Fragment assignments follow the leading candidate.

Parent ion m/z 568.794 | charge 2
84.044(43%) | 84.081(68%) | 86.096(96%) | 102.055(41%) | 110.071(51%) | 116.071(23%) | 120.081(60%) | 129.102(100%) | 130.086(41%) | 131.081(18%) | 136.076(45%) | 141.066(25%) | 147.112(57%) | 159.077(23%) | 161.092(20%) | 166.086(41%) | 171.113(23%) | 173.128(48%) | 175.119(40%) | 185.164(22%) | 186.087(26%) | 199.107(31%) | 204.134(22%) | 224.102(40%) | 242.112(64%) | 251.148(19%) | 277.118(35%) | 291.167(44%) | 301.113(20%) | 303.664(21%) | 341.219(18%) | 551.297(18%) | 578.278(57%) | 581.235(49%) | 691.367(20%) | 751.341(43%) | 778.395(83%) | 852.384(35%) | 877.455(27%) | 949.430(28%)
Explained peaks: y1 +K (147.112), y2 +G (204.134), y3 +S (291.167), y6 +SAE (578.278), y7 +L (691.367), y8 +S (778.395), y9 +V (877.455), b2 +AS (159.077), y1-H2O (129.102), y1-NH3 (130.086), b2-H2O (141.066), b3-H2O (242.112), a2 (131.081), immonium E-H2O (84.044), immonium K-NH3 (84.081), immonium L/I (86.096), immonium E (102.055)
Suggested sequence: ASTVSLSAESGK (0.99)
Modifications: none
Molecular formula: C46H81N13O20
Share of listed intensity explained: 52%
Protein: NADH dehydrogenase [ubiquinone] flavoprotein 3, mitochondrial (NDUFV3, P56181)
Residues: 29-40
Observed mass: 1135.573 Da

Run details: The study covers Caenorhabditis elegans and Homo sapiens. Peptides were generated by digestion with trypsin. MS instrument: Q Exactive HF | fragmentation: HCD.